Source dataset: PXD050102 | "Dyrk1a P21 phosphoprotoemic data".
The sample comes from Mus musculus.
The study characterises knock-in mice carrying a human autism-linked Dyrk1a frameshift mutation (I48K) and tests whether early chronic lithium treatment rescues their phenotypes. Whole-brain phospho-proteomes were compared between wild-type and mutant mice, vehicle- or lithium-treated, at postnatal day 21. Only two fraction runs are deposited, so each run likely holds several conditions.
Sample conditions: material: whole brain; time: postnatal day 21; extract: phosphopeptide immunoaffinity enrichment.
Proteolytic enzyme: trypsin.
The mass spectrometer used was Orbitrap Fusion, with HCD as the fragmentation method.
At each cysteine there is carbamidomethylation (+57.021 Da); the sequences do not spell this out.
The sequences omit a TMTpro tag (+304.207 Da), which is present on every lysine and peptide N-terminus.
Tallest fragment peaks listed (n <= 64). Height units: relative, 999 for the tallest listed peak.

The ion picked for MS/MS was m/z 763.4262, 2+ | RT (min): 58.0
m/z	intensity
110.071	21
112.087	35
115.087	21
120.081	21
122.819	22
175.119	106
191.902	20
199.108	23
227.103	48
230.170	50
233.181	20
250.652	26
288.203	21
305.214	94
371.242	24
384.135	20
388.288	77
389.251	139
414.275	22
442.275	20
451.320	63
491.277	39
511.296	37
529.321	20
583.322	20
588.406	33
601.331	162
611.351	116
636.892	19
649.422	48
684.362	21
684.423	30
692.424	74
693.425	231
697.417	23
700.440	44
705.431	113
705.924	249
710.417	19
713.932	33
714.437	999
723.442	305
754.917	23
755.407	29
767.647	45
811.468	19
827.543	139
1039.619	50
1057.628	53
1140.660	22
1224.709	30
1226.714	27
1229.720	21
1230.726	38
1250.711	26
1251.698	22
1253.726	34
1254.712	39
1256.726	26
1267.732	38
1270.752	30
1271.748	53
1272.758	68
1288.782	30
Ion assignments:
  112.087 imm. R-NH3
  175.119 y1
  288.203 y2
  305.214 intact tag
  371.242 y3-H2O
  389.251 y3
  414.275 b5-H3PO4++
  583.322 y5-H2O
  588.406 b3
  601.331 y5
  684.362 y6-H3PO4
  714.437 precursor-H3PO4++
  754.917 precursor-NH3++
  827.543 b5-H3PO4
  1039.619 b7-H3PO4
  1140.660 b8-H3PO4
Putative peptide: GILRT[+79.9663]PDTIR - 0.99
Modified residues: phosphorylation on T5 | Calculated mass: 1524.8350 Da | Precursor mass error: +1.9 ppm